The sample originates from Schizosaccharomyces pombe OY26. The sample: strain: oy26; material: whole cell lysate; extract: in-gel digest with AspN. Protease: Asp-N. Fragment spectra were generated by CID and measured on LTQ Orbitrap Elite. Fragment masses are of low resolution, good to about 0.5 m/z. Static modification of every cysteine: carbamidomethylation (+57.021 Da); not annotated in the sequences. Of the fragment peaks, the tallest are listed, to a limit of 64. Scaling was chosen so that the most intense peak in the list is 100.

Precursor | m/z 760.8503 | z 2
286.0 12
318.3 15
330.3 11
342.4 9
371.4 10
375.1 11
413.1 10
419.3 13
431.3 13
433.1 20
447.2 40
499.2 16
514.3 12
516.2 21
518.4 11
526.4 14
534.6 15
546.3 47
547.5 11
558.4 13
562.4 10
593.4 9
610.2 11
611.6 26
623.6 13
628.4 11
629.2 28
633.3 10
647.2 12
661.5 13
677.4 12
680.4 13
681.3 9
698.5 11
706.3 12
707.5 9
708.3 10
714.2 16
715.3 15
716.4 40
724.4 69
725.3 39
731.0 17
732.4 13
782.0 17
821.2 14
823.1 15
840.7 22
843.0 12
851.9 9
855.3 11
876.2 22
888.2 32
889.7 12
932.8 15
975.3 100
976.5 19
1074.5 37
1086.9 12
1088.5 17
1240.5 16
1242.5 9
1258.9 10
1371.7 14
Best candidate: DGLFISN[Deamidated]GPGDPSLM, 0.98
Modified residues: deamidation on N7 | Intensity explained: 35% | Bonds covered: 8 of 14 | Source protein: Multifunctional protein ura1 (ura1, Q09794) | Protein positions: 302-316 | Residues the ladder does not order: D1-L3, N7-G8, P9-G10, P12-L14
Fragment matches: 975.3 [y10] | 546.3 [b5] | 716.4 [y7] | 447.2 [y4] | 1074.5 [b11] | 888.2 [y9] | 433.1 [b4] | 1088.5 [y11] | 1240.5 [b13-H2O] | 1371.7 [b14] | 286.0 [b3] | 518.4 [a5] | 562.4 [y5] | 633.3 [b6]